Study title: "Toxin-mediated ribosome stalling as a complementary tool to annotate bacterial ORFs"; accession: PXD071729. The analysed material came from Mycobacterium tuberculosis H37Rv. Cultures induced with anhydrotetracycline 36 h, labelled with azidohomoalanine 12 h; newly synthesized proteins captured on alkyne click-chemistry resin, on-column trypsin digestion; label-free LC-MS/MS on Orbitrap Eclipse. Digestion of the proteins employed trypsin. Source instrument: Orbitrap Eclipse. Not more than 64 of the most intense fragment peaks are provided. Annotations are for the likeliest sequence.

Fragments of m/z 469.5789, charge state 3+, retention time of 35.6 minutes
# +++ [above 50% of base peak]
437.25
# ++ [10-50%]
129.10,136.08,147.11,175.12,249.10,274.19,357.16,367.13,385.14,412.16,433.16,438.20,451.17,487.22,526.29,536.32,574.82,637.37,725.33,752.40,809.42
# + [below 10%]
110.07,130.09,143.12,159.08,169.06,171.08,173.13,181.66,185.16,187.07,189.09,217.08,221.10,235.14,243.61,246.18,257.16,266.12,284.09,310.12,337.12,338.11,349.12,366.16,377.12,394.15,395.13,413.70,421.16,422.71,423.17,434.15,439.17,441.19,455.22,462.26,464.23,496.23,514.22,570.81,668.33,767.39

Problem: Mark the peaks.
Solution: 249.10 b2-H2O, 487.22 b9-H2O^2+, 129.10 y1-H2O, 147.11 y1, 357.16 b7-H2O^2+, 130.09 y1-NH3, 496.23 b9^2+, 110.07 imm(H), 422.71 b8^2+, 173.13 y3^2+, 514.22 b5-H2O, 366.16 b7^2+, 246.18 y2, 413.70 b8-H2O^2+, 570.81 y11^2+

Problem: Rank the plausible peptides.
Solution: {"EHAGHAQLM[+15.9949]AVVK": "99%"}
Further peaks fit a co-eluting peptide: EGDTVYVR (2+, m/z 469.73): 175.12 y1, 187.07 b2, 274.19 y2, 437.25 y3, 536.32 y4, 637.37 y5, 752.40 y6, 809.42 y7